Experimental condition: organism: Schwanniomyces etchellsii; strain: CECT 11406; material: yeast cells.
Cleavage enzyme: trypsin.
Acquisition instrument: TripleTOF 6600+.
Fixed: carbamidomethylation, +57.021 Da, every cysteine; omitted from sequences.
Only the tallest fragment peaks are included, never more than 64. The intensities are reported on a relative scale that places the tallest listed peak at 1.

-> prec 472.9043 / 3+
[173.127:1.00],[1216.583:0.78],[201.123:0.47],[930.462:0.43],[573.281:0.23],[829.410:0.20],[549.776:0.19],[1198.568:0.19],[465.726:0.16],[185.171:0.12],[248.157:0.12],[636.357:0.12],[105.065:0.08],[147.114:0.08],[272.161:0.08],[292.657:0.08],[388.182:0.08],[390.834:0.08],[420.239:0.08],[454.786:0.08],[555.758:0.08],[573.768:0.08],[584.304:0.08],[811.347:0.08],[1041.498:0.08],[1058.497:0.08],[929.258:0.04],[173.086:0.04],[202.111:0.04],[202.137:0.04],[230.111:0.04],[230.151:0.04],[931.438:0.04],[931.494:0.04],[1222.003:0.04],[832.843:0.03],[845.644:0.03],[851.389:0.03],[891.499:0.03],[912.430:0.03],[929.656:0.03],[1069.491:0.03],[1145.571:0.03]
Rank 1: SLASQTSDLHETK
Conf.: very strong
Molecular formula: C58H97N17O24
Bonds covered: 7 of 12
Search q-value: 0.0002
Assigned peaks: 147.114 y1, 248.157 y2, 829.410 y7, 930.462 y8, 465.726 y8^2+, 1058.497 y9, 573.281 y10^2+, 1216.583 y11, 201.123 b2, 272.161 b3, 230.151 y2-H2O, 912.430 y8-H2O, 1041.498 y9-NH3, 1198.568 y11-H2O, 173.127 a2, 388.182 internal ASQT